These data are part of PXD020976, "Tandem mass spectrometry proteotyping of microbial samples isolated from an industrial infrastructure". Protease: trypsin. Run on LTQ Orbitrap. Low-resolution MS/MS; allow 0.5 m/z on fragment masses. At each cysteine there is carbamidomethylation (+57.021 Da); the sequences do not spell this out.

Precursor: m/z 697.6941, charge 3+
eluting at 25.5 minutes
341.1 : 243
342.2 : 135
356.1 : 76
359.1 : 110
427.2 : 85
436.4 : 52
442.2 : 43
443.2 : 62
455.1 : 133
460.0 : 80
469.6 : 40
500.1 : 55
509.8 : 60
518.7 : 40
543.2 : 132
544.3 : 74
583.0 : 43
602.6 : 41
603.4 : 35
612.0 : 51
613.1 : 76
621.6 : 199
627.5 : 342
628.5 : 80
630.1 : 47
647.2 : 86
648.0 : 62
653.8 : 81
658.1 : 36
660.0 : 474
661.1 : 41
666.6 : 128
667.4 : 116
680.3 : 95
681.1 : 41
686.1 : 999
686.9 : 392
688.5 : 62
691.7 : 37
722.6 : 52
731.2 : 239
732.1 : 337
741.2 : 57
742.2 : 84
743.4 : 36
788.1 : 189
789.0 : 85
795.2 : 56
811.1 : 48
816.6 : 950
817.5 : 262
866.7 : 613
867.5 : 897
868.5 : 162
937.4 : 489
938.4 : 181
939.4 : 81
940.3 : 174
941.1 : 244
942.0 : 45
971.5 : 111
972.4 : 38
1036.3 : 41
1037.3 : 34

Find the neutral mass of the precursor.
A neutral mass of 2090.060 Da follows from (m/z − 1.00728) × 3.

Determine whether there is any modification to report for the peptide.
No, nothing to report.

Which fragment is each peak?
ion	m/z
b3-H2O	341.1
b3	359.1
b4-H2O	442.2
b4-NH3	443.2
y9^2	509.8
y5	543.2
y16^3	627.5
y17^3	660.0
y12^2 or a7	731.2
y13^2	788.1
y14^2	816.6
y15^2	866.7
y16^2	940.3

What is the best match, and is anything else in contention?
NPFTGLEQWFEAKPATVR [99%]

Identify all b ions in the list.
b3.